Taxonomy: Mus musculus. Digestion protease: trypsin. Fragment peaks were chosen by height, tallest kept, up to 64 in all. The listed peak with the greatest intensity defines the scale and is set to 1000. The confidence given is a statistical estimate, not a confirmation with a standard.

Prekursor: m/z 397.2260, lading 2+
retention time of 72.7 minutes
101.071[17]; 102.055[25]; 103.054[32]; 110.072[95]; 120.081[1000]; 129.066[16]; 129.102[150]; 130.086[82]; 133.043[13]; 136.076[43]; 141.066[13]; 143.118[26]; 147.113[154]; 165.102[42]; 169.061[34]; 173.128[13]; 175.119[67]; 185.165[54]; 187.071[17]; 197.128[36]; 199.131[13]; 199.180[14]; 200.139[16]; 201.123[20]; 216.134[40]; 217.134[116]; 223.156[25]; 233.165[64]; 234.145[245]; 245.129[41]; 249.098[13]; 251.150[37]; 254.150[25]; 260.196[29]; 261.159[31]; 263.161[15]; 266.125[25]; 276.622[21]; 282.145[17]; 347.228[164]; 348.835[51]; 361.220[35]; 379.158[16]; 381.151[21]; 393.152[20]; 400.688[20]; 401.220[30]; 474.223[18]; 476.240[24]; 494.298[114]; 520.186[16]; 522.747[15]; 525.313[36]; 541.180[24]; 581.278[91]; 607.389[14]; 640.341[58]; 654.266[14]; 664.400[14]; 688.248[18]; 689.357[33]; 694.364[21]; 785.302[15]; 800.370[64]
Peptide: EGIFISK 75%; alternatively EGLFLSK 25%
Assignments, taking the likeliest candidate:
101.071[17] unknown; 102.055[25] a1; 103.054[32] unknown; 110.072[95] unknown; 120.081[1000] imm F; 129.066[16] unknown; 129.102[150] y1-18; 130.086[82] y1-17; 133.043[13] unknown; 136.076[43] unknown; 141.066[13] unknown; 143.118[26] unknown; 147.113[154] y1; 165.102[42] unknown; 169.061[34] b2-18; 173.128[13] internal-IS-28; 175.119[67] unknown; 185.165[54] unknown; 187.071[17] b2; 197.128[36] unknown; 199.131[13] unknown; 199.180[14] unknown; 200.139[16] unknown; 201.123[20] internal-IS; 216.134[40] y2-18; 217.134[116] unknown; 223.156[25] unknown; 233.165[64] internal-IF-28; 234.145[245] y2; 245.129[41] unknown; 249.098[13] unknown; 251.150[37] unknown; 254.150[25] unknown; 260.196[29] unknown; 261.159[31] internal-IF; 263.161[15] unknown; 266.125[25] unknown; 276.622[21] unknown; 282.145[17] b3-18; 347.228[164] y3; 348.835[51] unknown; 361.220[35] unknown; 379.158[16] unknown; 381.151[21] unknown; 393.152[20] unknown; 400.688[20] unknown; 401.220[30] unknown; 474.223[18] unknown; 476.240[24] unknown; 494.298[114] y4; 520.186[16] unknown; 522.747[15] unknown; 525.313[36] unknown; 541.180[24] unknown; 581.278[91] unknown; 607.389[14] unknown; 640.341[58] unknown; 654.266[14] unknown; 664.400[14] y6; 688.248[18] unknown; 689.357[33] unknown; 694.364[21] unknown; 785.302[15] unknown; 800.370[64] unknown